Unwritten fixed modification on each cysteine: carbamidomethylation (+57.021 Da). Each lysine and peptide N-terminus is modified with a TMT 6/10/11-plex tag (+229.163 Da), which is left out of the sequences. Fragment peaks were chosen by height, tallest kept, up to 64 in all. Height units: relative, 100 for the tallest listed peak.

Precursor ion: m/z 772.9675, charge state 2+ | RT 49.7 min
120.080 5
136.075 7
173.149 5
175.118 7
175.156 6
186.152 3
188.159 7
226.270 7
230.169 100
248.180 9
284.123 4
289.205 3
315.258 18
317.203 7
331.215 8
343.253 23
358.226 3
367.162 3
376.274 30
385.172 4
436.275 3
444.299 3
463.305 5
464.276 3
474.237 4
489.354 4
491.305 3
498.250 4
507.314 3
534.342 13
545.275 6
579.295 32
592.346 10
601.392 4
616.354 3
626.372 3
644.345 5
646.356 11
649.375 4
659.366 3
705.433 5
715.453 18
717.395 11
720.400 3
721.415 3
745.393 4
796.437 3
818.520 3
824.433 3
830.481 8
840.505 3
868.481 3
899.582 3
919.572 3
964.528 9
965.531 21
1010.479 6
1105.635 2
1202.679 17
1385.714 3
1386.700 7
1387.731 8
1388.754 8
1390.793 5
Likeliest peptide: LPGETLITDK [0.99]
PTMs: only the fixed ones; Calculated mass: 1543.9227 Da; Mass error: -1.5 ppm; Matched intensity: 42%; Bonds covered: 8 of 9; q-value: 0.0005; Protein match: Myotubularin (MTM1, Q13496); Protein positions: 38-47; Taxon: Homo sapiens; Order taken from the database: G3-E4
Fragment annotation: 230.169 -> tag ion, 376.274 -> y1, 343.253 -> b1, 315.258 -> a1, 1202.679 -> y9, 592.346 -> y3, 705.433 -> y4, 284.123 -> int. PGE, 385.172 -> int. PGET, 626.372 -> b4, 491.305 -> y2, 818.520 -> y5, 840.505 -> b6, 919.572 -> y6, 1105.635 -> y8

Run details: The sample originates from Homo sapiens. Conditions of this sample: strain: SaOS-2; material: osteosarcoma cells; tmt mix: MST4 overexpression and empty vector control, three replicates each. Protein cleavage by trypsin. The instrument was Orbitrap Fusion, and the fragmentation method was HCD.